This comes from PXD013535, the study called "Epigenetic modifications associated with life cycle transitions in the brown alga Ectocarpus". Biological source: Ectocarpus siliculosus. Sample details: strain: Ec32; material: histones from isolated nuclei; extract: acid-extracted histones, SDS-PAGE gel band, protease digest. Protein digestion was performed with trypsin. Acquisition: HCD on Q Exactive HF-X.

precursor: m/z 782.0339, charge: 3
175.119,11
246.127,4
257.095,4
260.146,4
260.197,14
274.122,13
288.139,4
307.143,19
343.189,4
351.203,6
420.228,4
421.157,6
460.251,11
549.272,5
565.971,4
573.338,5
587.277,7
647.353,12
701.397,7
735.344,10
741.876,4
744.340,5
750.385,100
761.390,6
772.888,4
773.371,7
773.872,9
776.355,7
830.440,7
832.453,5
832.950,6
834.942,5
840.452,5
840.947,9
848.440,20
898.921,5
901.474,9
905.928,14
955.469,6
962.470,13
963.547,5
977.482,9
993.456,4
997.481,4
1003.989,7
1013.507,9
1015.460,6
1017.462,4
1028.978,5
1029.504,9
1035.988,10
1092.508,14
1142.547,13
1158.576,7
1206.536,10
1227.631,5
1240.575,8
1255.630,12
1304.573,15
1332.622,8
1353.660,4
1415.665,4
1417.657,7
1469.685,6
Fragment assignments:
175.119 → y1
246.127 → a2
274.122 → b2
351.203 → y6++
421.157 → b3
460.251 → y4
573.338 → y5
701.397 → y6
735.344 → y12++
744.340 → y19+++
830.440 → y7
901.474 → y8
905.928 → y16++
962.470 → y17++
1003.989 → y18-CH4SO++
1035.988 → y18++
1158.576 → y10
1332.622 → y11
1469.685 → y12
Best match: LC[Carbamidomethyl]M[Oxidation]LGNAVHC[Propionamide]EQAEQIGLDR - 90%
Chemical formula: C95H158N30O33S3 | Theoretical neutral mass: 2343.0770 Da | Bonds covered: 13 of 19 | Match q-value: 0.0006 | Species: Ectocarpus siliculosus | Precursor neutral mass: 2343.080 Da